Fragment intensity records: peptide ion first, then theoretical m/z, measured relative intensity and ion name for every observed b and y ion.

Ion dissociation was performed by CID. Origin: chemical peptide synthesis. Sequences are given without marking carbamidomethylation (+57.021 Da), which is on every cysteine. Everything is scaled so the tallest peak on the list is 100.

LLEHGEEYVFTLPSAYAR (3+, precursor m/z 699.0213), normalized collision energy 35
<peaks>
	664.341:100 (y_6)
	659.819:15 (b_11^2+)
	716.361:10 (b_12^2+)
	332.674:7 (y_6^2+)
	1070.515:6 (b_9)
	777.425:5 (y_7)
	878.473:5 (y_8)
	535.761:4 (b_9^2+)
	609.295:4 (b_10^2+)
	567.289:3 (y_5)
	1025.542:3 (y_9)
	971.447:3 (b_8)
	513.274:3 (y_9^2+)
	480.257:2 (y_4)
	808.384:2 (b_7)
	808.404:2 (b_14^2+)
	409.219:2 (y_3)
	1431.715:2 (b_12)
	644.340:2 (y_11^2+)
	389.216:1 (y_7^2+)
	1217.584:1 (b_10)
	843.922:1 (b_15^2+)
	1318.631:1 (b_11)
	925.454:1 (b_16^2+)
	486.227:1 (b_8^2+)
	439.740:1 (y_8^2+)
	679.341:1 (b_6)
	493.277:1 (b_4)
	764.888:1 (b_13^2+)
	562.809:1 (y_10^2+)
	550.298:1 (b_5)
	246.156:1 (y_2)
	247.142:1 (b_4^2+)
	356.218:1 (b_3)
	870.423:1 (y_15^2+)
	960.973:1 (b_17^2+)
	773.383:1 (y_13^2+)
	801.894:1 (y_14^2+)
	340.174:1 (b_6^2+)
	1124.610:1 (y_10)
	205.113:1 (y_3^2+)
	1287.673:1 (y_11)
	227.175:1 (b_2)
	1416.716:1 (y_12)
</peaks>

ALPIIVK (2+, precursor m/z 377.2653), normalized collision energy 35
<peaks>
	569.402:100 (y_5)
	285.205:49 (y_5^2+)
	185.128:30 (b_2)
	607.418:1 (b_6)
	508.349:1 (b_5)
	359.265:1 (y_3)
	472.349:1 (y_4)
	147.113:1 (y_1)
	341.747:1 (y_6^2+)
	246.181:1 (y_2)
	282.181:1 (b_3)
	395.265:1 (b_4)
	682.486:1 (y_6)
</peaks>

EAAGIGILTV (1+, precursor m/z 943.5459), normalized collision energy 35
<peaks>
	725.419:100 (b_8)
	826.467:72 (b_9)
	612.335:71 (b_7)
	743.466:21 (y_8)
	672.429:20 (y_7)
	499.251:15 (b_6)
	502.324:9 (y_5)
	442.230:8 (b_5)
	615.408:7 (y_6)
	332.218:1 (y_3)
	445.302:1 (y_4)
	329.146:1 (b_4)
	814.503:1 (y_9)
	272.124:1 (b_3)
</peaks>

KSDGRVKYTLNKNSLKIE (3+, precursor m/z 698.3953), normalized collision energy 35
<peaks>
	917.021:100 (b_16^2+)
	852.973:66 (b_15^2+)
	853.502:66 (y_14^2+)
	983.042:37 (y_17^2+)
	882.012:30 (y_15^2+)
	973.563:27 (b_17^2+)
	631.846:22 (b_11^2+)
	574.825:20 (b_10^2+)
	945.536:11 (y_8)
	261.145:10 (y_2)
	831.493:8 (y_7)
	939.526:8 (y_16^2+)
	771.447:8 (b_7)
	331.161:8 (b_3)
	389.239:7 (y_3)
	796.431:6 (b_14^2+)
	661.869:6 (y_11^2+)
	518.283:5 (b_9^2+)
	934.510:5 (b_8)
	589.356:5 (y_5)
	752.915:4 (b_13^2+)
	580.338:3 (y_10^2+)
	1058.620:3 (y_9)
	544.284:3 (b_5)
	529.814:3 (y_9^2+)
	703.398:3 (y_6)
	467.759:3 (b_8^2+)
	1148.642:3 (b_10)
	502.324:2 (y_4)
	473.272:2 (y_8^2+)
	386.227:2 (b_7^2+)
	1262.685:2 (b_11)
	1159.668:2 (y_10)
	416.250:1 (y_7^2+)
	725.917:1 (y_12^2+)
	775.451:1 (y_13^2+)
	1322.731:1 (y_11)
	1035.558:1 (b_9)
	216.134:1 (b_2)
	388.183:1 (b_4)
	1390.780:1 (b_12)
	295.181:1 (y_5^2+)
	1704.939:1 (b_15)
	1705.996:1 (y_14)
	1504.823:1 (b_13)
	1450.826:1 (y_12)
	322.180:1 (b_6^2+)
</peaks>

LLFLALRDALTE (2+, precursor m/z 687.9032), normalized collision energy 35
<peaks>
	1126.698:100 (b_10)
	614.377:85 (b_11^2+)
	1013.614:47 (b_9)
	249.108:32 (y_2)
	558.365:28 (b_5)
	563.853:19 (b_10^2+)
	817.441:18 (y_7)
	827.550:17 (b_7)
	888.479:16 (y_8)
	704.357:16 (y_6)
	362.192:11 (y_3)
	548.256:11 (y_5)
	1227.746:10 (b_11)
	574.819:9 (y_10^2+)
	507.311:9 (b_9^2+)
	671.449:8 (b_6)
	1001.563:7 (y_9)
	1148.631:7 (y_10)
	374.244:6 (b_3)
	942.577:6 (b_8)
	487.328:4 (b_4)
	227.175:2 (b_2)
	501.285:2 (y_9^2+)
	433.229:1 (y_4)
	471.792:1 (b_8^2+)
	631.361:1 (y_11^2+)
	1261.715:1 (y_11)
	414.279:1 (b_7^2+)
</peaks>

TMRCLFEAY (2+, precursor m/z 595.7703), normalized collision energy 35
<peaks>
	505.233:100 (b_8^2+)
	938.422:30 (b_7)
	1009.459:19 (b_8)
	809.380:17 (b_6)
	253.118:14 (y_2)
	662.311:12 (b_5)
	182.081:9 (y_1)
	529.229:8 (y_4)
	469.715:6 (b_7^2+)
	958.445:5 (y_7)
	382.161:4 (y_3)
	389.197:3 (b_3)
	802.344:2 (y_6)
	549.227:1 (b_4)
	233.095:1 (b_2)
	405.193:1 (b_6^2+)
	642.313:1 (y_5)
	545.246:1 (y_8^2+)
	275.117:1 (b_4^2+)
	479.726:1 (y_7^2+)
</peaks>

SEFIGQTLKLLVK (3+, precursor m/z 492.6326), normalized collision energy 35
<peaks>
	630.408:100 (y_11^2+)
	556.874:16 (y_10^2+)
	217.082:10 (b_2)
	500.332:5 (y_9^2+)
	364.150:4 (b_3)
	477.234:2 (b_4)
	694.929:1 (y_12^2+)
	472.349:1 (y_4)
	471.821:1 (y_8^2+)
	407.792:1 (y_7^2+)
	814.576:1 (y_7)
	600.444:1 (y_5)
	713.528:1 (y_6)
	357.268:1 (y_6^2+)
	665.392:1 (b_12^2+)
	246.181:1 (y_2)
	559.316:1 (b_10^2+)
	359.265:1 (y_3)
	147.113:1 (y_1)
	534.256:1 (b_5)
	662.314:1 (b_6)
	999.656:1 (y_9)
	300.726:1 (y_5^2+)
	180.136:1 (y_3^2+)
	1230.709:1 (b_11)
	1117.625:1 (b_10)
</peaks>

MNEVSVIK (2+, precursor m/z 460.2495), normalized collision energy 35
<peaks>
	674.408:100 (y_6)
	788.451:66 (y_7)
	446.297:45 (y_4)
	545.366:37 (y_5)
	246.091:30 (b_2)
	375.133:24 (b_3)
	260.197:12 (y_2)
	359.265:12 (y_3)
	147.113:9 (y_1)
	394.729:5 (y_7^2+)
	474.202:5 (b_4)
	773.386:4 (b_7)
	561.234:4 (b_5)
	660.302:3 (b_6)
	273.186:1 (y_5^2+)
</peaks>

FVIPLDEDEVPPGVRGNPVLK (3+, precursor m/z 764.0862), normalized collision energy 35
<peaks>
	966.015:100 (y_18^2+)
	966.497:100 (b_18^2+)
	1022.557:16 (y_19^2+)
	247.144:6 (b_2)
	1016.031:5 (b_19^2+)
	567.343:5 (y_11^2+)
	860.947:4 (y_16^2+)
	860.949:4 (b_16^2+)
	360.228:4 (b_3)
	1072.092:3 (y_20^2+)
	1072.573:3 (b_20^2+)
	803.433:2 (y_15^2+)
	1157.573:2 (b_10)
	917.489:2 (y_17^2+)
	917.970:2 (b_17^2+)
	616.877:2 (y_12^2+)
	738.912:1 (y_14^2+)
	685.392:1 (b_6)
	570.361:1 (y_5)
	570.365:1 (b_5)
	457.281:1 (b_4)
	1058.504:1 (b_9)
	814.435:1 (b_7)
	929.461:1 (b_8)
	1036.626:1 (y_10)
	832.438:1 (b_15^2+)
	518.817:1 (y_10^2+)
	627.382:1 (y_6)
	939.573:1 (y_9)
	456.318:1 (y_4)
	359.265:1 (y_3)
	314.195:1 (y_6^2+)
	260.197:1 (y_2)
	783.484:1 (y_7)
	1232.747:1 (y_12)
	1133.679:1 (y_11)
	882.552:1 (y_8)
	1254.625:1 (b_11)
	392.245:1 (y_7^2+)
	1361.790:1 (y_13)
	1476.817:1 (y_14)
	1408.699:1 (b_13)
</peaks>

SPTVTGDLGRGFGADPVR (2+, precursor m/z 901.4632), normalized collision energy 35
<peaks>
	1431.686:100 (b_15)
	371.240:47 (y_3)
	572.815:15 (y_11^2+)
	1144.622:12 (y_11)
	857.947:10 (y_17^2+)
	809.421:9 (y_16^2+)
	818.416:6 (y_8)
	658.304:5 (b_7)
	828.410:5 (b_9)
	771.388:4 (b_8)
	984.511:3 (b_10)
	1627.807:3 (b_17)
	758.897:3 (y_15^2+)
	709.363:3 (y_14^2+)
	814.407:3 (b_17^2+)
	1041.532:2 (b_11)
	614.326:2 (y_6)
	761.394:2 (y_7)
	623.315:2 (b_13^2+)
	385.208:2 (b_4)
	1188.601:1 (b_12)
	630.328:1 (y_12^2+)
	1316.659:1 (b_14)
	1316.671:1 (y_13)
	974.517:1 (y_9)
	486.256:1 (b_5)
	486.267:1 (y_4)
	557.304:1 (y_5)
	1245.622:1 (b_13)
	716.347:1 (b_15^2+)
	543.277:1 (b_6)
	521.270:1 (b_11^2+)
	1417.718:1 (y_14)
	516.273:1 (y_10^2+)
	274.187:1 (y_2)
	286.140:1 (b_3)
	1528.739:1 (b_16)
	1617.834:1 (y_16)
	1516.787:1 (y_15)
</peaks>

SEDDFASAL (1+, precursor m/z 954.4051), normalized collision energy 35
<peaks>
	823.310:100 (b_8)
	752.273:31 (b_7)
	665.241:28 (b_6)
	594.204:9 (b_5)
	447.136:4 (b_4)
	508.277:3 (y_5)
	623.304:2 (y_6)
	738.330:2 (y_7)
	332.109:1 (b_3)
	361.208:1 (y_4)
	290.171:1 (y_3)
</peaks>

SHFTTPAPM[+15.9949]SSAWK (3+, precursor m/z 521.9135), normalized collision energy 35
<peaks>
	411.694:100 (y_7^2+)
	742.352:51 (b_7)
	822.381:32 (y_7)
	371.680:28 (b_7^2+)
	372.167:28 (b_3)
	336.161:13 (b_6^2+)
	495.739:13 (y_9^2+)
	363.168:9 (y_6^2+)
	574.262:8 (b_5)
	709.314:4 (b_13^2+)
	578.293:4 (y_5)
	725.329:3 (y_6)
	493.724:3 (b_9^2+)
	420.206:2 (b_8^2+)
	537.240:1 (b_10^2+)
	670.321:1 (y_12^2+)
	491.261:1 (y_4)
	333.192:1 (y_2)
	546.263:1 (y_10^2+)
	616.274:1 (b_12^2+)
	404.229:1 (y_3)
	893.419:1 (y_8)
	473.214:1 (b_4)
	225.098:1 (b_2)
	580.756:1 (b_11^2+)
	738.851:1 (y_13^2+)
	447.213:1 (y_8^2+)
	671.315:1 (b_6)
	596.787:1 (y_11^2+)
	839.405:1 (b_8)
	990.471:1 (y_9)
	246.134:1 (y_4^2+)
	287.635:1 (b_5^2+)
	202.618:1 (y_3^2+)
	167.100:1 (y_2^2+)
	289.650:1 (y_5^2+)
	1231.541:1 (b_12)
	986.440:1 (b_9)
	147.113:1 (y_1)
	237.111:1 (b_4^2+)
</peaks>